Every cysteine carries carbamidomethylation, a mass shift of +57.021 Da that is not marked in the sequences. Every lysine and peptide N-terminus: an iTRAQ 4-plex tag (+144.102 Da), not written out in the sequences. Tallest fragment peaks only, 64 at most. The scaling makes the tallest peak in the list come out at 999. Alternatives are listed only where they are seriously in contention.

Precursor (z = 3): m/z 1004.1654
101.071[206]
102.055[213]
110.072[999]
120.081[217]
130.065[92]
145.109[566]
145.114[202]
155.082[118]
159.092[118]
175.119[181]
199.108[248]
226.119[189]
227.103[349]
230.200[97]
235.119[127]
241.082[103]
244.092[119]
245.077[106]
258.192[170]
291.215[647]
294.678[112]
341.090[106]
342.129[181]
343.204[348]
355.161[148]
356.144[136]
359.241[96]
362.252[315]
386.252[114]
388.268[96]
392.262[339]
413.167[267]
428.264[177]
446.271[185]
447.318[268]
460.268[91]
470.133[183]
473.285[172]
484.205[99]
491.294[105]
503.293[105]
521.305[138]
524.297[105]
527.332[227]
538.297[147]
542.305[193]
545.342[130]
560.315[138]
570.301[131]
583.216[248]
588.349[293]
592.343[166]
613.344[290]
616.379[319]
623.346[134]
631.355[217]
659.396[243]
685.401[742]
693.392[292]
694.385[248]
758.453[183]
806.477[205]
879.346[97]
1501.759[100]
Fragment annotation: 110.072 is immonium H, 291.215 is y1, 145.109 is cleaved tag, 392.262 is y2, 693.392 is y5, 613.344 is b5-H2O, 583.216 is int. PY(ph)EL, 631.355 is b5, 102.055 is immonium E, 101.071 is immonium Q, 806.477 is y6, 542.305 is b4-H2O, 470.133 is int. PY(ph)E, 473.285 is b3, 258.192 is b1, 592.343 is y4, 355.161 is int. PQE, 521.305 is y3, 560.315 is b4, 386.252 is b2, 503.293 is y3-H2O, 1501.759 is y11, 484.205 is int. PQEE, 230.200 is a1
Ranked matches:
#1 IQSSAPQEEEEHPY(ph)ELLLTAETK (90%)
Modified residues: phosphorylation on Y14
Calculated mass: 3009.4464 Da
Bonds covered: 12 of 22
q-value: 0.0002
Neutral mass: 3009.474 Da

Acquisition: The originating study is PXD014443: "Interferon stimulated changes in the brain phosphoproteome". The material is from Mus musculus. Recorded for this sample: material: primary astrocytes; extract: singly phosphorylated peptides; fraction: 2. Digestion was done with trypsin. The mass spectrometer used for acquisition was Q Exactive.